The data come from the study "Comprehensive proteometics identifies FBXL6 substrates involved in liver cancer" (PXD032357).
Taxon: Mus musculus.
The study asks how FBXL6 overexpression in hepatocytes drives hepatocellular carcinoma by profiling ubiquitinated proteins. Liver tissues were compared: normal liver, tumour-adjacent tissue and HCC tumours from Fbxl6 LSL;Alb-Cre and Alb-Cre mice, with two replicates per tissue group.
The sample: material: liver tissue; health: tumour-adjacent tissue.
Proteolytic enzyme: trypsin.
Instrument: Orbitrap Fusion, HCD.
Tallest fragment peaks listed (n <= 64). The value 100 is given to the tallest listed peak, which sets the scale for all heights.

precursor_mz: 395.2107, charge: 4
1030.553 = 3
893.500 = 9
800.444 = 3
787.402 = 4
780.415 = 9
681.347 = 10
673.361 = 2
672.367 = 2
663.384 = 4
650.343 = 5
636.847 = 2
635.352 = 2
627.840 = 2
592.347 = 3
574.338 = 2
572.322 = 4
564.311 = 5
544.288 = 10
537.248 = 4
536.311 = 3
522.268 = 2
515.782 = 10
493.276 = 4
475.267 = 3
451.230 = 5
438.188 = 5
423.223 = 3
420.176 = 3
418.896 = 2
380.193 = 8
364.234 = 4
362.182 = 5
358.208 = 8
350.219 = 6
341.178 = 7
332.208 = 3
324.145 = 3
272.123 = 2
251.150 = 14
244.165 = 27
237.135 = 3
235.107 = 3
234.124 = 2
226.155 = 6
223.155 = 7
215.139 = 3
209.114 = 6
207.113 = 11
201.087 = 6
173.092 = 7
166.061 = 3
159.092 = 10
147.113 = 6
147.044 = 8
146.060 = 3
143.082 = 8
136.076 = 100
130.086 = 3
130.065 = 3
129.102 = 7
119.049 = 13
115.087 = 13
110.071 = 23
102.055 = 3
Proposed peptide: YAAELHLVHWNPK [0.99]
Chemical formula: C75H108N20O18
Precursor mass error: -0.9 ppm
Share of listed intensity explained: 80%
Bond coverage: 11 of 12
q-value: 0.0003
Protein: Carbonic anhydrase 3 (Ca3, P16015)
Protein positions: 114-126
Organism: Mus musculus
Neutral mass: 1576.814 Da
Order taken from the database: Y1-A2
Labelled peaks: 147.11 y1+ | 244.17 y2+ | 358.21 y3+ | 544.29 y4+ | 681.35 y5+ | 341.18 y5++ | 780.42 y6+ | 893.50 y7+ | 1030.55 y8+ | 515.78 y8++ | 572.32 y9++ | 636.85 y10++ | 672.37 y11++ | 235.11 b2+ | 129.10 y1-H2O+ | 130.09 y1-NH3+ | 226.16 y2-H2O+ | 627.84 y10-H2O++ | 207.11 a2+ | 115.09 internal-AA-CO | 143.08 internal-AA | 173.09 internal-AE-CO | 201.09 internal-AE | 223.16 internal-LH-CO | 237.14 internal-VH | 251.15 internal-LH | 272.12 internal-AAE | 324.15 internal-HW | 350.22 internal-HLV | 362.18 internal-ELH-H2O | 364.23 internal-LHL | 380.19 internal-ELH | 438.19 internal-HWN | 451.23 internal-AELH | 493.28 internal-ELHL | 102.06 imm E | 110.07 imm H | 136.08 imm Y | 159.09 imm W